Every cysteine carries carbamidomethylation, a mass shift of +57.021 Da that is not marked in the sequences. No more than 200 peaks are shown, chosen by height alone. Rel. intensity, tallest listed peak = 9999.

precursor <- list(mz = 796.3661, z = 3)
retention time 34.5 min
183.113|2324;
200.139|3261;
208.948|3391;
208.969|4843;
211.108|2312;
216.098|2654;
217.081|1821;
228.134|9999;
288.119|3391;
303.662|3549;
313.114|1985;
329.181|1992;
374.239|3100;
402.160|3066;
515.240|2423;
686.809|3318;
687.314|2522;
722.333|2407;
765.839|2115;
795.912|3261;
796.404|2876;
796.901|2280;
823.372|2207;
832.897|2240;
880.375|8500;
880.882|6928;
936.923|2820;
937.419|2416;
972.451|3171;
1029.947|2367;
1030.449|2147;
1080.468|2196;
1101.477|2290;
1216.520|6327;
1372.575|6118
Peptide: INTDAIDNSAGVDCSDHEVNIK, probability 0.90
Chemical formula: C96H155N29O40S; Cleavages seen: 11 of 21; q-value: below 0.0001; Precursor neutral mass: 2386.076 Da; Stretches of unproven order: I1-N2, D7-N8, G11-V12, C14-V19, N20-K22
Interpreted peaks:
374.24 → y_3
1101.48 → y_9
1216.52 → y_10
686.81 → y_12(2+)
722.33 → y_13(2+)
765.84 → y_14(2+)
880.38 → y_16(2+)
936.92 → y_17(2+)
972.45 → y_18(2+)
1029.95 → y_19(2+)
1080.47 → y_20(2+)
228.13 → b_2
329.18 → b_3
515.24 → b_5
211.11 → b_2-NH3
200.14 → a_2
216.10 → int NT
217.08 → int TD
288.12 → int TDA
402.16 → int NTDA
687.31 → y_12(2+) M+1
880.88 → y_16(2+) M+1
937.42 → y_17(2+) M+1
1030.45 → y_19(2+) M+1

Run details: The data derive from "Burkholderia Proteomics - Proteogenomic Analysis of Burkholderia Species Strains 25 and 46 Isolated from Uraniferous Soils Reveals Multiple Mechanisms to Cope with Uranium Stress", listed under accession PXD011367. Sample: Burkholderia sp. H5.7(2011). Sample conditions: strain: SRS-46; genome: SAMN08567954; material: cells; treatment: uranyl nitrate; dose: 1000 µM uranium; time: 1 day; medium: 4 M medium with 0.04% yeast extract. Protease for the digest: trypsin. MS instrument: Q Exactive.